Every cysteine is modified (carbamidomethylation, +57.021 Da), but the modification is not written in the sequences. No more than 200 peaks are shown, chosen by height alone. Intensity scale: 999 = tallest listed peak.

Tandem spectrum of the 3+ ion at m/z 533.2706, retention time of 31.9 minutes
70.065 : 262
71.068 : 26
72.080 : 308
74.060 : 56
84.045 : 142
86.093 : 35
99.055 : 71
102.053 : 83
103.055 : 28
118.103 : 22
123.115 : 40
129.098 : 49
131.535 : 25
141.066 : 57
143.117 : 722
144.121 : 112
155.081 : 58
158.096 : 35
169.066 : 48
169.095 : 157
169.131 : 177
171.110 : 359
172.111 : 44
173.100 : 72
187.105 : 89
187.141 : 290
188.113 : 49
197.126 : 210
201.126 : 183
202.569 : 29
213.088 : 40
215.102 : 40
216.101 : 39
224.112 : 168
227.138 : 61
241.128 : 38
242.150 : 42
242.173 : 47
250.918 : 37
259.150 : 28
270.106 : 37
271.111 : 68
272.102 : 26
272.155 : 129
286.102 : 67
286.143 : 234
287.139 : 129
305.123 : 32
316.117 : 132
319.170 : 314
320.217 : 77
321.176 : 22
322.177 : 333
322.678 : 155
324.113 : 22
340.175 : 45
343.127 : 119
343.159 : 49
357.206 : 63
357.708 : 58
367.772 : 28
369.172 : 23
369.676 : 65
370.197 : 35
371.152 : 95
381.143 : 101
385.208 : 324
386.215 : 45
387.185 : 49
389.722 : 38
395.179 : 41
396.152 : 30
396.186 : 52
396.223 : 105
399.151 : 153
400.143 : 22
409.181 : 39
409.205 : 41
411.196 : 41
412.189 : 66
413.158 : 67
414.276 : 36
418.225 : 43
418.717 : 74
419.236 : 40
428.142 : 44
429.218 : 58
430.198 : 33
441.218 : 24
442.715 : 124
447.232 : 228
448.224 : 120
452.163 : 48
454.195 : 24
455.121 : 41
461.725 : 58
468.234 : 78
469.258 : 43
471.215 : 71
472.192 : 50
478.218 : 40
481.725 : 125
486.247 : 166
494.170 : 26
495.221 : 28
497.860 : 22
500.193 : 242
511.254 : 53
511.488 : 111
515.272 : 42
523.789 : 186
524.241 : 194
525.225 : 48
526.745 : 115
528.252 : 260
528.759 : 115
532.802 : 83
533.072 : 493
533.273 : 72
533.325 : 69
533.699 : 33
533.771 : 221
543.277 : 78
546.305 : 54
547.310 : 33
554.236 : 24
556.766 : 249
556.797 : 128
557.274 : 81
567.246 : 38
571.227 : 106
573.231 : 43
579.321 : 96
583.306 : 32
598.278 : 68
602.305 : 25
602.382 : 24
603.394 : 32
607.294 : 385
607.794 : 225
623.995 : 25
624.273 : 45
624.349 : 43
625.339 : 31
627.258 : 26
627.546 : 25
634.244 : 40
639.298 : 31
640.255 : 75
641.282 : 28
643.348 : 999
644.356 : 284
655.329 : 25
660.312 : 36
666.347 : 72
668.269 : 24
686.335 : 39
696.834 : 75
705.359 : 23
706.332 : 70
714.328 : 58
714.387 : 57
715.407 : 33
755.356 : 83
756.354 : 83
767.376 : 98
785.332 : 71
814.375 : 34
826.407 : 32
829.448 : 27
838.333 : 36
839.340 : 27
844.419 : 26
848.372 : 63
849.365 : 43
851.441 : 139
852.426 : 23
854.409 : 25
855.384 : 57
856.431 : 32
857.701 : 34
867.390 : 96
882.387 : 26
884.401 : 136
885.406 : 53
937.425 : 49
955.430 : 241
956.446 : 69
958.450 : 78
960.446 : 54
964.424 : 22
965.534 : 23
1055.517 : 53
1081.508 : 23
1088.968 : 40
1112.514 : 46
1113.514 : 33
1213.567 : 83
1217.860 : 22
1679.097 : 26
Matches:
  AVDVTGPDEAPVQGSR, strong, 90%
Calculated mass: 1596.7744 Da; Precursor error: +9.8 ppm; Backbone bonds with an ion: 12 of 15; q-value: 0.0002; Protein match: Glycine-rich protein 2b (L484_024979, W9QKF3); Order taken from the database: A1-V2, G14-R16
Annotation: 643.348 [y6], 143.117 [a2], 607.294 [y12^2+], 171.110 [b2], 322.177 [y6^2+], 385.208 [b4], 319.170 [y3], 72.080 [imm(V)], 644.356 [y6 isotope], 70.065 [imm(P)], 528.252 [y10^2+], 556.766 [y11^2+], 955.430 [b10], 286.143 [b3], 447.232 [y4], 607.794 [y12^2+ isotope], 197.126 [int PV], 169.131 [int PV-CO], 486.247 [b5], 169.095 [int AP], 322.678 [y6^2+ isotope], 399.151 [int GPDE], 84.045 [imm(E-H2O)], 884.401 [b9], 528.759 [y10^2+ isotope], 144.121 [a2 isotope], 396.223 [int APVQ], 371.152 [int TGPD], 187.105 [int VD-CO], 102.053 [imm(E)], 1213.567 [y12], 755.356 [b8], 958.450 [y9], 468.234 [b5-H2O], 543.277 [b6], 471.215 [y9-NH3^2+], 598.278 [y12-H2O^2+], 714.328 [y14^2+], 429.218 [y4-H2O], 155.081 [int GP], 714.387 [y7], 74.060 [imm(T)], 546.305 [y5], 1055.517 [y10], 885.406 [b9 isotope], 937.425 [b10-H2O], 1112.514 [y11], 215.102 [int VD], 270.106 [int GPD], 1113.514 [y11 isotope], 430.198 [y4-NH3], 547.310 [y5 isotope], 826.407 [y8-NH3], 625.339 [y6-H2O], 71.068 [imm(P) isotope]

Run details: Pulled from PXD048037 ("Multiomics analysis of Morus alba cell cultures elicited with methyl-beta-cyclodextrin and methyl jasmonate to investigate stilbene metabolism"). Source species: Morus alba. The sample: material: suspension culture cells; extract: total protein, phenol extraction, tryptic digest. The proteins underwent trypsin digestion. Data were collected with CID fragmentation on 6550 iFunnel Q-TOF LC/MS.